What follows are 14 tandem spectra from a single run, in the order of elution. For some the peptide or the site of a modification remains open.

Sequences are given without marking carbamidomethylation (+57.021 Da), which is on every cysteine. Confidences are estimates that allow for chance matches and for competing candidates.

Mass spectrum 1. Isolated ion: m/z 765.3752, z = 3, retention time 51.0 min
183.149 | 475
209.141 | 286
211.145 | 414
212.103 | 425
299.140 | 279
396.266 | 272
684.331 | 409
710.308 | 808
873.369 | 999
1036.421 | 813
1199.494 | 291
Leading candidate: LPNVKEIDGKYYYYDNNGK via the M+1 peak
Estimated confidence: 85%
Lower-ranked matches: other (15%)
Order taken from the database: L1-P2, N3-K10, Y14-K19
Labelled peaks: 183.149 (a2+); 211.145 (b2+); 212.103 (int. PN); 710.308 (y6+); 873.369 (y7+); 1036.421 (y8+); 1199.494 (y9+)

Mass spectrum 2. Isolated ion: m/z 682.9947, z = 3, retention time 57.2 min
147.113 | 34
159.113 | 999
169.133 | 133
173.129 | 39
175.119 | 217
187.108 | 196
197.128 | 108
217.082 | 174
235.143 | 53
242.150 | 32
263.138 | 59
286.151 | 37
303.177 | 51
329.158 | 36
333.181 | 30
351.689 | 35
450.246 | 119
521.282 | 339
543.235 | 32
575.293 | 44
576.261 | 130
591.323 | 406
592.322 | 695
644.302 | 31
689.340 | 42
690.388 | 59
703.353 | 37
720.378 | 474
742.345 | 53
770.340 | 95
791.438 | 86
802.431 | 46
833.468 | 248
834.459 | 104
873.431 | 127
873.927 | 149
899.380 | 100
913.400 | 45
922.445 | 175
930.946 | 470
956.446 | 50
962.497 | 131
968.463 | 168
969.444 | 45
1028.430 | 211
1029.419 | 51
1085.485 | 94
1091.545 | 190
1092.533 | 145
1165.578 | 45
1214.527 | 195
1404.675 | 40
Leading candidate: SVN[+0.9840]GREPSQEELQAAFQR
Estimated confidence: 95%
Order taken from the database: S1-V2, G4-E6, P7-Q9
Labelled peaks: 159.113 (a2+); 175.119 (y1+); 187.108 (b2+); 242.150 (int. LQ); 286.151 (y2-NH3+); 303.177 (y2+); 329.158 (int. N[+0.9840]GR); 450.246 (y3+); 521.282 (y4+); 575.293 (y5-NH3+); 592.322 (y5+); 644.302 (b6+); 703.353 (y6-NH3+); 720.378 (y6+); 833.468 (y7+); 873.431 (y15++); 873.927 (y15++ M+1); 930.946 (y16++); 956.446 (b9+); 962.497 (y8+); 1085.485 (b10+); 1091.545 (y9+); 1214.527 (b11+)

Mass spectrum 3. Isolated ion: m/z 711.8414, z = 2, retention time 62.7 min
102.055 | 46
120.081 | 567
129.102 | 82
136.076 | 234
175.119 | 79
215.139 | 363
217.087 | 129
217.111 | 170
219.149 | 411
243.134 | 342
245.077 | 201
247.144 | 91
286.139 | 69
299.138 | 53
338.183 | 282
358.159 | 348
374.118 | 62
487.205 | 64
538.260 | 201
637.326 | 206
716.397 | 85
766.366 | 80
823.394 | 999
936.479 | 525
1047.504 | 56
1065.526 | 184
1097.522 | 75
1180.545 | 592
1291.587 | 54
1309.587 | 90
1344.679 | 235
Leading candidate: IEDQ[+0.9840]LGEVAEYR
Estimated confidence: 99%
Order taken from the database: A9-E10
Labelled peaks: 102.055 (E immonium); 136.076 (Y immonium); 175.119 (y1+); 215.139 (a2+); 243.134 (b2+); 245.077 (int. ED); 286.139 (int. GEV); 338.183 (y2+); 358.159 (b3+); 374.118 (int. EDQ[+0.9840]); 487.205 (b4+); 538.260 (y4+); 637.326 (y5+); 766.366 (y6+); 823.394 (y7+); 936.479 (y8+); 1047.504 (y9-H2O+); 1065.526 (y9+); 1180.545 (y10+); 1291.587 (y11-H2O+); 1309.587 (y11+)

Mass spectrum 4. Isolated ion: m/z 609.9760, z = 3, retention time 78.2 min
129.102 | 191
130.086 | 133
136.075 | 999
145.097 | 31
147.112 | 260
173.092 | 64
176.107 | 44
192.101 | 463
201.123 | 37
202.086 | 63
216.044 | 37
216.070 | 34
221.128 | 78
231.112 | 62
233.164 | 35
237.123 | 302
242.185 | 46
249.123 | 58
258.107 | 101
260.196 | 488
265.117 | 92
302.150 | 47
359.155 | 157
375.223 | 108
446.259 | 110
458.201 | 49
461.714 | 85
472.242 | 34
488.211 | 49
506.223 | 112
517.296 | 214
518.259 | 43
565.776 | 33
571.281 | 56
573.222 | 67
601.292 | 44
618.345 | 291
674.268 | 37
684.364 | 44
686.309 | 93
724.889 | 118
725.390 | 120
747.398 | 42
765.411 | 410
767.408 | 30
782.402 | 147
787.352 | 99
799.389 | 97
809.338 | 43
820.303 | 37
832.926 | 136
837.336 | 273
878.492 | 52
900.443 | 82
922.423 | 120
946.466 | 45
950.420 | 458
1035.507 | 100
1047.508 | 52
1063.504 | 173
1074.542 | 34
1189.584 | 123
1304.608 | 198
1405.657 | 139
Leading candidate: YTN[+0.9840]DRGELIFTAADIK
Estimated confidence: 90%
Order taken from the database: D4-E7
Labelled peaks: 129.102 (y1-H2O+); 130.086 (y1-NH3+); 136.075 (Y immonium); 145.097 (int. TA-CO); 147.112 (y1+); 173.092 (int. TA); 221.128 (int. FT-CO); 231.112 (int. FT-H2O); 237.123 (a2+); 242.185 (y2-H2O+); 249.123 (int. FT); 258.107 (int. AAD); 260.196 (y2+); 265.117 (b2+); 359.155 (int. TAAD); 375.223 (y3+); 446.259 (y4+); 458.201 (int. DRGE); 488.211 (int. TN[+0.9840]DR); 517.296 (y5+); 618.345 (y6+); 724.889 (y13++); 725.390 (y13++ M+1); 747.398 (y7-H2O+); 765.411 (y7+); 782.402 (y14++); 809.338 (a7+); 820.303 (b7-NH3+); 832.926 (y15++); 837.336 (b7+); 878.492 (y8+); 922.423 (a8+); 950.420 (b8+); 1035.507 (a9+); 1063.504 (b9+)

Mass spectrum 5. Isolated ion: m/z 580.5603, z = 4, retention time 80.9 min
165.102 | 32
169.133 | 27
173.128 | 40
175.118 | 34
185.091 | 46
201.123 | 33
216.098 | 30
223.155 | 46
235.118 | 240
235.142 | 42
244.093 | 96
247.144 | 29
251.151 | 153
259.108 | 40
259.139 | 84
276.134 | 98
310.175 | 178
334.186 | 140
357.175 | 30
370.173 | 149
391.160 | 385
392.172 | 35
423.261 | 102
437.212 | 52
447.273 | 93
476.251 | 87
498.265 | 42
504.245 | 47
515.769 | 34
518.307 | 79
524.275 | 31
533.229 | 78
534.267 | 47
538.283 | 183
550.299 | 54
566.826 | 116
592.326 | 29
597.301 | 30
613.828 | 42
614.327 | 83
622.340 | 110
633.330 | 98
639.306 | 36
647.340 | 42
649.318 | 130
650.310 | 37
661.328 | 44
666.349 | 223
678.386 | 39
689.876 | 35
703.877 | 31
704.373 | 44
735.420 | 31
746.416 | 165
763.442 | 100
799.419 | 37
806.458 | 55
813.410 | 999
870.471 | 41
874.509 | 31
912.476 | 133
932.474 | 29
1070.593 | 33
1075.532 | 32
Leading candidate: VPHLADLKPSGQYVFQDLYK via the M+1 peak
Estimated confidence: 99%
Order taken from the database: V1-H3, P9-Q12, Y19-K20
Labelled peaks: 169.133 (a2+); 185.091 (int. PS); 216.098 (int. QD-CO); 223.155 (int. HL-CO); 235.118 (int. PH); 244.093 (int. QD); 247.144 (int. VF); 251.151 (int. HL); 276.134 (int. FQ); 310.175 (y2+); 334.186 (b3+); 357.175 (int. QDL); 370.173 (int. PSGQ); 391.160 (int. FQD); 423.261 (y3+); 437.212 (int. HLAD); 447.273 (b4+); 504.245 (int. FQDL); 518.307 (b5+); 533.229 (int. PSGQY); 534.267 (int. PHLAD); 538.283 (y4+); 613.828 (b12-NH3++); 614.327 (b12-NH3++ M+1); 622.340 (b12++); 633.330 (b6+); 649.318 (y5-NH3+); 666.349 (y5+); 703.877 (b13++); 704.373 (b13++ M+1); 746.416 (b7+); 813.410 (y6+); 874.509 (b8+); 912.476 (y7+); 1075.532 (y8+)

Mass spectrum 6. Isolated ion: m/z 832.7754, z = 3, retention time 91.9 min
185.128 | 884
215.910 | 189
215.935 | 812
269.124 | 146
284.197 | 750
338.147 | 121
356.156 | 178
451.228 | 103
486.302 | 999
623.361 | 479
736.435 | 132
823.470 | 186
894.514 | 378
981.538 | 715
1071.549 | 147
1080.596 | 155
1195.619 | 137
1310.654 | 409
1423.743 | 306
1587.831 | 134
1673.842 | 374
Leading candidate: LAVAPNGSISYIN[+0.9840]DVSASIHPITR
Estimated confidence: 95%
Order taken from the database: L1-A2, P5-G7, S8-I9, S10-Y11, N13-D14, I19-H20, P21-R24
Labelled peaks: 185.128 (b2+); 269.124 (int. PNG); 284.197 (b3+); 356.156 (int. PNGS); 486.302 (y4+); 623.361 (b7+); 736.435 (y6+); 823.470 (b9+); 894.514 (y8+); 981.538 (y9+); 1071.549 (y20++); 1080.596 (y10+); 1310.654 (y12+); 1423.743 (y13+); 1673.842 (b17+)

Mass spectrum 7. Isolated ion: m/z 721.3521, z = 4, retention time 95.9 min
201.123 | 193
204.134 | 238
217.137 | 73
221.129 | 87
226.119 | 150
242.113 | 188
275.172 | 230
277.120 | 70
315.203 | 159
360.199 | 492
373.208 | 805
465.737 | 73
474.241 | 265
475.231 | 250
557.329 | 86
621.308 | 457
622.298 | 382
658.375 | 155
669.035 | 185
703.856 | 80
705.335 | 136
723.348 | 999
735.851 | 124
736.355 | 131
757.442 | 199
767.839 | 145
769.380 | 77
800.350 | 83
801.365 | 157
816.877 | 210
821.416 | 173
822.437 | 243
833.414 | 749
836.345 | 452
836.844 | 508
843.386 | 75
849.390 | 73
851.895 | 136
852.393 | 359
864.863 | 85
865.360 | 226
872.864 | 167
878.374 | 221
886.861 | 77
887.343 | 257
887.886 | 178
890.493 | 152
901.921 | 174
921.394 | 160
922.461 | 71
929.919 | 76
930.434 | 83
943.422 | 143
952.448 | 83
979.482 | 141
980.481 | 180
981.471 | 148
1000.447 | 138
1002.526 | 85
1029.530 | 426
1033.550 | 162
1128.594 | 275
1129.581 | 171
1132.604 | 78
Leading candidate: NSKGEWFLFDHN[+0.9840]GVAVTGTVTFNGQR
Estimated confidence: 80%
Lower-ranked matches: other (20%)
Labelled peaks: 360.199 (y3+); 474.241 (y4+); 621.308 (y5+); 705.335 (y6-NH3+); 816.877 (b14++); 821.416 (y7+); 843.386 (b15-H2O++); 849.390 (b7+); 852.393 (b15++); 901.921 (b16++); 922.461 (y8+); 952.448 (b17++); 979.482 (y9+)

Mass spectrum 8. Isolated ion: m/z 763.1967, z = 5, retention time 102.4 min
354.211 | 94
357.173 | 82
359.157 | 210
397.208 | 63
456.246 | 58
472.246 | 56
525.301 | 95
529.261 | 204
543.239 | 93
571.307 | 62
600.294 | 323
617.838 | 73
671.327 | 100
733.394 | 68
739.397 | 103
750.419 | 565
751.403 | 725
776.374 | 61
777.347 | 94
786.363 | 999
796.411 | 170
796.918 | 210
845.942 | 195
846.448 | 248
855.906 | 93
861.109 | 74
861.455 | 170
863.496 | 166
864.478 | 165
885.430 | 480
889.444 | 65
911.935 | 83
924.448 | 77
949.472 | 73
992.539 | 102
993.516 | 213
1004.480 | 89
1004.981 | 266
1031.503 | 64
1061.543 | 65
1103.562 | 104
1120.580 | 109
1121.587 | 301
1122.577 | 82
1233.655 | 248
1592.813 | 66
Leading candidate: KDPSTAADVFSLPHDQLGQLVDSGVIQ[+0.9840]EIPQKYSK
Estimated confidence: 60%
Lower-ranked matches: KDPSTAADVFSLPHDQLGQLVDSGVIQEIPQ[+0.9840]KYSK (35%)
Positional isomers that this scan does not fully resolve.
Labelled peaks under the best match: 354.211 (int. PQK); 357.173 (int. DQL); 359.157 (int. TAAD); 397.208 (y3+); 456.246 (int. QLVD); 525.301 (y4+); 529.261 (b5+); 543.239 (int. PSTAAD); 600.294 (b6+); 617.838 (y10++); 671.327 (b7+); 733.394 (y6-NH3+); 739.397 (y13++); 750.419 (y6+); 786.363 (b8+); 796.918 (y14++); 846.448 (y15++); 863.496 (y7+); 885.430 (b9+); 911.935 (b17++); 992.539 (y8+); 1004.480 (b19++); 1103.562 (y9-H2O+); 1121.587 (y9+); 1592.813 (y14+)

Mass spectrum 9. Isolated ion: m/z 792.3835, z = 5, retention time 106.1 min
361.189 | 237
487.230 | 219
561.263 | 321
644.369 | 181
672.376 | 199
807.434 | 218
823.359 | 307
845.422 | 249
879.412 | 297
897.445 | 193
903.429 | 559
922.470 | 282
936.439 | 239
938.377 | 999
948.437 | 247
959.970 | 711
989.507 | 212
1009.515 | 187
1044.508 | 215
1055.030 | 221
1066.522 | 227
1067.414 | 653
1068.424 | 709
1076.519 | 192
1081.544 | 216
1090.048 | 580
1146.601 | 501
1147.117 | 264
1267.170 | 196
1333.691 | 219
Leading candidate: RSESTFDDEPNFQLLAESYGISHYKLDN[+0.9840]PLTLEK
Estimated confidence: 35%
Lower-ranked matches: other (65%)
Labelled peaks: 487.230 (int. PNFQ); 561.263 (b5+); 823.359 (b7+); 938.377 (b8+); 1067.414 (b9+); 1068.424 (b9+ M+1); 1081.544 (y19-NH3++); 1090.048 (y19++); 1146.601 (y20++); 1267.170 (y22++)

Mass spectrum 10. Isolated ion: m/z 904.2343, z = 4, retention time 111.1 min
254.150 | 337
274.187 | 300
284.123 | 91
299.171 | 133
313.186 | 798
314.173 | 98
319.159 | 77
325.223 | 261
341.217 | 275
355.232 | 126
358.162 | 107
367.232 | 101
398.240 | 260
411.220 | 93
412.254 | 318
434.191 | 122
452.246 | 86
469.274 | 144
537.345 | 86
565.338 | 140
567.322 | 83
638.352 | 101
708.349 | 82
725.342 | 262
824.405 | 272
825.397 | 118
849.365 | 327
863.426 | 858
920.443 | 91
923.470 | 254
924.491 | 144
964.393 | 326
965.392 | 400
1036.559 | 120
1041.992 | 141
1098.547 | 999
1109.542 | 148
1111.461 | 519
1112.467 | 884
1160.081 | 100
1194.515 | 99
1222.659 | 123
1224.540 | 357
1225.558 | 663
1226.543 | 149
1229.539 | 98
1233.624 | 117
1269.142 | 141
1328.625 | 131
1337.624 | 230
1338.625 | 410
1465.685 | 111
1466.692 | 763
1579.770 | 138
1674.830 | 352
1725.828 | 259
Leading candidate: IAQVVGPVVDVAFATDDKLPEINN[+0.9840]ALVVYKDGDK
Estimated confidence: 35%
Lower-ranked matches: IAQVVGPVVDVAFATDDKLPEIN[+0.9840]NALVVYKDGDK (35%); IAQVVGPVVDVAFATDDKLPEINNALVVYKDGDK via the M+1 peak (10%); other (20%)
Labelled peaks under the best match: 313.186 (b3+); 319.159 (y3+); 412.254 (b4+); 434.191 (y4+); 725.342 (y6+); 824.405 (y7+); 923.470 (y8+); 1036.559 (y9+); 1160.081 (y21++); 1233.624 (y22++); 1269.142 (y23++)

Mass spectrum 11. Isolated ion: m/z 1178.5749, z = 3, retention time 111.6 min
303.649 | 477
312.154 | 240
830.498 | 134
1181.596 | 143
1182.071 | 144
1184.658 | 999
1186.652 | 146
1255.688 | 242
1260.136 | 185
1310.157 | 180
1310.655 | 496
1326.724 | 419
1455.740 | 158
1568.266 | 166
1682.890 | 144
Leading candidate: ITDAN[+0.9840]GNEVTGVSVDNYTNLEAAPQEIRDVLSK
Estimated confidence: 25%
Lower-ranked matches: ITDANGNEVTGVSVDN[+0.9840]YTNLEAAPQEIRDVLSK (20%); ITDANGN[+0.9840]EVTGVSVDNYTNLEAAPQEIRDVLSK (5%); other (50%)
Positional isomers that this scan does not fully resolve.
Labelled peaks under the best match: 312.154 (b3-H2O+); 830.498 (y7+); 1181.596 (y21++); 1184.658 (y10+); 1255.688 (y11+); 1310.157 (y24++); 1310.655 (y24++ M+1); 1326.724 (y12+); 1455.740 (y13+); 1682.890 (y15+)

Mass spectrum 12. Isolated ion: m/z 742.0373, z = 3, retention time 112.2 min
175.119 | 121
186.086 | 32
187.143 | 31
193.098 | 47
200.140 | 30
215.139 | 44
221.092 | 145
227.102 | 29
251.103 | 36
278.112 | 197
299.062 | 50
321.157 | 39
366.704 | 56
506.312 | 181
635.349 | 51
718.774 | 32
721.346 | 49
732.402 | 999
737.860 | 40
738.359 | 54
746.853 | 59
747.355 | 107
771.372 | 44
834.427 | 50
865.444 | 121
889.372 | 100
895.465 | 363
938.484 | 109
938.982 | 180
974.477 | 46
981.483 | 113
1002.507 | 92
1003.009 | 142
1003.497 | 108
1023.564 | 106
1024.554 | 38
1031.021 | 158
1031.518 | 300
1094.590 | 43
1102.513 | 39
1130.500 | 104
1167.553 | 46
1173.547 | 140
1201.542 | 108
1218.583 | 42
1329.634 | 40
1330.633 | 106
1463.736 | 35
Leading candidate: YGGAFLEELQAKYPELFAR with a sodium ion in place of a proton (+21.982 Da) (unlocalised)
Estimated confidence: 90%
Labelled peaks: 175.119 (y1+); 186.086 (int. GGA); 193.098 (a2+); 200.140 (int. AK); 221.092 (b2+); 227.102 (int. PE); 278.112 (b3+); 366.704 (y6++); 506.312 (y4+); 635.349 (y5+); 732.402 (y6+); 737.860 (b13-H2O++); 738.359 (b13-H2O++ M+1); 746.853 (b13++); 889.372 (b8+); 895.465 (y7+); 938.484 (y15++); 938.982 (y15++ M+1); 981.483 (b17-NH3++); 1002.507 (y17++); 1003.009 (y17++ M+1); 1023.564 (y8+); 1031.021 (y18++); 1031.518 (y18++ M+1); 1094.590 (y9+); 1102.513 (a10+); 1130.500 (b10+); 1173.547 (a11+); 1201.542 (b11+); 1329.634 (b12+)

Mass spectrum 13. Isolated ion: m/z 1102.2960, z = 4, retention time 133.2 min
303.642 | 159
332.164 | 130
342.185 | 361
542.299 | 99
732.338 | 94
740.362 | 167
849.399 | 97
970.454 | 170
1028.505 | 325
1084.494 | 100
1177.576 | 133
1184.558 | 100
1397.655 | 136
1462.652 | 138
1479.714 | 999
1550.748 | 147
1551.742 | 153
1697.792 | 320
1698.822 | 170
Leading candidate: TVMPIPEGNITDKDVDNVLANLDEIFAPGQLNHSDQINEK via the M+2 peak
Estimated confidence: 25%
Lower-ranked matches: TVMPIPEGNITDKDVDNVLAN[+0.9840]LDEIFAPGQLNHSDQINEK via the M+1 peak (20%); TVMPIPEGNITDKDVDN[+0.9840]VLANLDEIFAPGQLNHSDQINEK via the M+1 peak (10%); TVMPIPEGN[+0.9840]ITDKDVDNVLANLDEIFAPGQLNHSDQINEK via the M+1 peak (5%); other (40%)
Either deamidation, or the instrument picked a heavier isotope.
Labelled peaks under the best match: 332.164 (b3+); 342.185 (int. MPI); 542.299 (b5+); 740.362 (y13++); 849.399 (y15++); 970.454 (y8+); 1084.494 (y9+); 1479.714 (y13+); 1550.748 (y14+); 1551.742 (y14+ M+1); 1697.792 (y15+)

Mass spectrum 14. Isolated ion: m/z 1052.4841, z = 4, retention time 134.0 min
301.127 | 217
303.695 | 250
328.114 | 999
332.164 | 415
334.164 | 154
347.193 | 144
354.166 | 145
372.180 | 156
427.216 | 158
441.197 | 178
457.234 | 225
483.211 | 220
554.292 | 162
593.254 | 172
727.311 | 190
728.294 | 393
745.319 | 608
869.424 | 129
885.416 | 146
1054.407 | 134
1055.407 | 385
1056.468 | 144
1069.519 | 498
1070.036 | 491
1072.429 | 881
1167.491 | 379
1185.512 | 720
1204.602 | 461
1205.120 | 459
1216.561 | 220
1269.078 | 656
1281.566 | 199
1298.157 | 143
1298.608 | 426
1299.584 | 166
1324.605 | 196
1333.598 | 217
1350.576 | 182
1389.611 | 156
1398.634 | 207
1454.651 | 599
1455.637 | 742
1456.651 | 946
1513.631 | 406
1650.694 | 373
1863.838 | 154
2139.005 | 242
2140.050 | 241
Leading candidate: QLEEMNPDDLLIEEPSLESLFLHYYEEKDNDHTIS via the M+1 peak
Estimated confidence: 90%
Order taken from the database: Q1-N6, P7-D9, I12-E13, P15-L22, Y25-D31, H32-S35
Labelled peaks: 301.127 (int. HY); 328.114 (int. PDD); 354.166 (b3-NH3+); 427.216 (int. EPSL); 441.197 (int. PDDL); 457.234 (y4+); 483.211 (b4-NH3+); 727.311 (b6-H2O+); 728.294 (b6-NH3+); 745.319 (b6+); 1054.407 (b9-H2O+); 1055.407 (b9-NH3+); 1072.429 (b9+); 1167.491 (b10-H2O+); 1185.512 (b10+); 1269.078 (y21++); 1281.566 (b11-NH3+); 1298.608 (b11+); 1324.605 (y22-H2O++); 1333.598 (y22++); 1350.576 (y11+); 1389.611 (y23-NH3++); 1454.651 (y24++); 1513.631 (y12+); 1650.694 (y13+)

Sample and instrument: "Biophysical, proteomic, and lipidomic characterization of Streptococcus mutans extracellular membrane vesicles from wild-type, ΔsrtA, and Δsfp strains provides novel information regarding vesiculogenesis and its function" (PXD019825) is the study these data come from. Species of origin: Streptococcus mutans serotype C. Bligh and Dyer protein extraction, trypsin/Lys-C digestion, nanoLC on C18 with a 260 min gradient, Q Exactive HF Orbitrap, label-free, data-dependent acquisition. The peptides result from digestion with trypsin. The mass spectrometer used for acquisition was Q Exactive HF.